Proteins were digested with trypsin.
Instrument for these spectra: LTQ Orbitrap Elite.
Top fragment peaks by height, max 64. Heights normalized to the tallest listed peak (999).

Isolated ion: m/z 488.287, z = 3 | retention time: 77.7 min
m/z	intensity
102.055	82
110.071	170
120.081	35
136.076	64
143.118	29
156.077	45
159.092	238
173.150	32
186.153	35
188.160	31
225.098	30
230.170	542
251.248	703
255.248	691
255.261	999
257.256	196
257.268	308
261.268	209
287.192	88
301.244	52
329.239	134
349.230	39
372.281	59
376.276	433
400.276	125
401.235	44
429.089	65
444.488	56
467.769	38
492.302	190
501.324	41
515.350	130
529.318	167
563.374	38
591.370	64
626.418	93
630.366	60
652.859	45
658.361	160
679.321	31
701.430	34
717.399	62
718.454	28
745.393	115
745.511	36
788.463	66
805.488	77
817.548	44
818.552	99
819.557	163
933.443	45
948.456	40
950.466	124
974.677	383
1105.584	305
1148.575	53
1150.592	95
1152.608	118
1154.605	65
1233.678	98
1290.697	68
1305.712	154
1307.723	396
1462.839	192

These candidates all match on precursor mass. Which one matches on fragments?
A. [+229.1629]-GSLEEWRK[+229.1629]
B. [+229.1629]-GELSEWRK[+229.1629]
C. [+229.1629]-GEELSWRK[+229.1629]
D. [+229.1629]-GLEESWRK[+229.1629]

D, namely [+229.1629]-GLEESWRK[+229.1629]. How many b and y ions does each candidate match? 4 for A, 6 for B, 6 for C and 9 for D.

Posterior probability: 0.99
Peak annotations: {"imm E": 102.055, "imm W": 159.092, "cleaved tag": 230.170, "b(1)": 287.192, "a(2)": 372.281, "y(1)": 376.276, "b(2)": 400.276, "y(5)^2": 467.769, "a(3)": 501.324, "y(2)-NH3": 515.350, "b(3)": 529.318, "a(4)": 630.366, "b(4)": 658.361, "y(3)-NH3": 701.430, "a(5)": 717.399, "y(3)": 718.454, "b(5)": 745.393, "y(4)-NH3": 788.463, "y(4)": 805.488, "p": 1462.839}